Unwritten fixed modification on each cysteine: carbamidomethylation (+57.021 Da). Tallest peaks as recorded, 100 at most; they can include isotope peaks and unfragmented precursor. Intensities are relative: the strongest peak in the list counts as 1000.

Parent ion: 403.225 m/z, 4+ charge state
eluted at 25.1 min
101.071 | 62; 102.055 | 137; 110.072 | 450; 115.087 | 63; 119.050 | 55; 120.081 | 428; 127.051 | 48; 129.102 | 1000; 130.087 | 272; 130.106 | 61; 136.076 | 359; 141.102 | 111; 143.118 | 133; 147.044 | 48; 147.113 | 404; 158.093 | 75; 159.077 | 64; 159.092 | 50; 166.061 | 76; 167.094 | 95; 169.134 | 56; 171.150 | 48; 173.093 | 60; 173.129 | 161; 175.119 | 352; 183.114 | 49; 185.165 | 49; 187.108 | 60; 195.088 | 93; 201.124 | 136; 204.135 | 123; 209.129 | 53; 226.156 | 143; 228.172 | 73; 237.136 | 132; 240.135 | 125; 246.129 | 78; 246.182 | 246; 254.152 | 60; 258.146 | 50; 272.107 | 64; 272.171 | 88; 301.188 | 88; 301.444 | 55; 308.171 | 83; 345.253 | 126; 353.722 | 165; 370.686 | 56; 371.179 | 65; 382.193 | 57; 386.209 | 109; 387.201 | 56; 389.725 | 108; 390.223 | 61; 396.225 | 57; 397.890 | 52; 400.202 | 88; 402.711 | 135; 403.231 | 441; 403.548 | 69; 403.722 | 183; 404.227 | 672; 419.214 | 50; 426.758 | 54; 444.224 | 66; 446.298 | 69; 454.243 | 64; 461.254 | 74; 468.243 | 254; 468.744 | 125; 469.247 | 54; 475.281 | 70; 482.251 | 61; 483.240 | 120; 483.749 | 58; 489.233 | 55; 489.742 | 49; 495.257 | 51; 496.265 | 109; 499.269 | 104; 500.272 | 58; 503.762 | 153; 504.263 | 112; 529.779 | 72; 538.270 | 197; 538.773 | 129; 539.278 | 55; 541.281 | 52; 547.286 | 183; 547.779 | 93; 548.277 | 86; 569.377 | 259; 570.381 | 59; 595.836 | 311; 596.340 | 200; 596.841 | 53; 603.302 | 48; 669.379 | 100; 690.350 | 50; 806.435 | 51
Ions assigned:
129.10: y1-H2O
110.07: immonium H
147.11: y1
130.09: y1-NH3
468.24: b8 2+
246.18: y2
538.27: b10-H2O 2+
173.13: y3 2+
503.76: b9 2+
102.06: immonium E
538.77: b10-H2O 2+ 13C
345.25: y3
468.74: b8 2+ 13C
504.26: b9 2+ 13C
499.27: b4
669.38: b6
400.20: b3
308.17: internal-LGH
228.17: y2-H2O
446.30: y4
130.11: y1-H2O 13C
500.27: b4 13C
382.19: b3-H2O
539.28: b10-H2O 2+ 13C2
469.25: b8 2+ 13C2
806.44: b7
Proposed peptides:
  (carb)-KPMVLGHEASATVVK, probability 80%
Neutral mass: 1608.871 Da

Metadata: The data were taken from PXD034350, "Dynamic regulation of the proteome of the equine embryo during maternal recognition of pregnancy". In terms of species, the sample is from Equus caballus. The sample: material: embryo (conceptus). Digested with trypsin. Fragmentation was carried out by HCD, with Q Exactive HF as the instrument.